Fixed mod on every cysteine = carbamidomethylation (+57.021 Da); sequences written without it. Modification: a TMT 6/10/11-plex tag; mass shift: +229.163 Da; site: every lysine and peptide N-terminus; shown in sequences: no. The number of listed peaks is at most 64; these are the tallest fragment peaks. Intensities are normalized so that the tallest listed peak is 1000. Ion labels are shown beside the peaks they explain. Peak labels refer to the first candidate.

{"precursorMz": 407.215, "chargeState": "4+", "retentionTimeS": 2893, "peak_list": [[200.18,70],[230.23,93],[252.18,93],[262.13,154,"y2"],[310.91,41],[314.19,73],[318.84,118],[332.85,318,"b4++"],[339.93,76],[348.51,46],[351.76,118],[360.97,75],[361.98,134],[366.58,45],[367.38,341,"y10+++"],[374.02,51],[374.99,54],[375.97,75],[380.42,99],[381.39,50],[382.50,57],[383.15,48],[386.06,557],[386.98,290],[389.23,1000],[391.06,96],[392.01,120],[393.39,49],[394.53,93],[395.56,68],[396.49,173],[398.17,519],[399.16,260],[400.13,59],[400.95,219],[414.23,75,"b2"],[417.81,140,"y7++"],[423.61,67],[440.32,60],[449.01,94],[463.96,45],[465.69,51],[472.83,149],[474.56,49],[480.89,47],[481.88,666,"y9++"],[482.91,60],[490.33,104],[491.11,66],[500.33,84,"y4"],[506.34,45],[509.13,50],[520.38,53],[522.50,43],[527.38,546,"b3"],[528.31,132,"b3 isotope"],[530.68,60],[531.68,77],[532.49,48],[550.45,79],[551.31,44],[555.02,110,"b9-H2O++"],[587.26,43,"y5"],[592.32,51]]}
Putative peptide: LALHGASCSTHSR
Confidence in the match: 0.99
Other possibilities: none
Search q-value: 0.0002
Protein match: Ubiquitin carboxyl-terminal hydrolase 54 (USP54, Q70EL1)
Position in protein: 832-844
Measured neutral mass: 1624.831 Da
Order not shown by the fragments: L1-A2, G5-A6, S7-C8, T10-H11, S12-R13

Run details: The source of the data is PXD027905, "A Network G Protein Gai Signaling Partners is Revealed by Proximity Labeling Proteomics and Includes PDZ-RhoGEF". The sample under study is from Homo sapiens. Cleavage enzyme: trypsin. For these measurements the instrument was Orbitrap Fusion and fragmentation was done by CID. Expect fragment mass errors of up to 0.5 m/z.